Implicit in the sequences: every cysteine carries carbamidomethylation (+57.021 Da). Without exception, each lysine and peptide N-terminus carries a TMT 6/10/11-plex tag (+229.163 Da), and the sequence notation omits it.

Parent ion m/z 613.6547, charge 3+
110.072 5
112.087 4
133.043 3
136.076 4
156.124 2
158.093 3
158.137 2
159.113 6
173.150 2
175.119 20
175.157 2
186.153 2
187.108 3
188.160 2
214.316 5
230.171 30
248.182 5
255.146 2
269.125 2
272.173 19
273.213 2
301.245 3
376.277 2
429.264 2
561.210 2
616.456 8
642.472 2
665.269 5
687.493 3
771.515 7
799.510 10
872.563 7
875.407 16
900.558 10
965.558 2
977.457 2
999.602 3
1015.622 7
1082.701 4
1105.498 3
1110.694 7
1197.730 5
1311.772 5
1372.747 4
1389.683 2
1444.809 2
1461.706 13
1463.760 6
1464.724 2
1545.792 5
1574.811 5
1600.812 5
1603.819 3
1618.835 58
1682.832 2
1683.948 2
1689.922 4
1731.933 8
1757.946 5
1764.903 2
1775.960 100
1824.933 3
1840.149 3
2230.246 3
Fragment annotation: 112.087: imm. R-NH3 | 133.043: imm. C(cam) | 158.093: y1-NH3 | 175.119: y1 | 230.171: cleaved tag | 561.210: y4-NH3 | 665.269: y5 | 799.510: b3-CH4SO | 875.407: y7 | 900.558: b4-CH4SO | 1105.498: y9 | 1110.694: b6-CH4SO | 1197.730: b7-CH4SO | 1311.772: b8-CH4SO
Leading candidate: M(ox)KETPLSNCER [0.90]
Elemental formula: C70[13C]8H133N19[15N]2O25S2; Calculated monoisotopic mass: 1837.9432 Da; Share of listed intensity explained: 26%; Bond coverage: 4 of 10; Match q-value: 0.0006; Neutral mass: 1837.942 Da

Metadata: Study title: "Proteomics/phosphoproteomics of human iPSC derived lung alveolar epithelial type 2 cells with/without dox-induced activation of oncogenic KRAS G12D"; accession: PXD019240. The specimen is from Homo sapiens. The sample: strain: iPSC line with NKX2-1 GFP and SFTPC tdTomato reporters; material: iPSC-derived alveolar epithelial type 2 cells; genotype: doxycycline-inducible KRAS G12D in AAVS1; extract: whole proteome; tmt mix: doxycycline vs vehicle. The proteins had been digested by trypsin. Spectrometer: Q Exactive HF-X. Note that fragments of known charge are reported as if singly charged.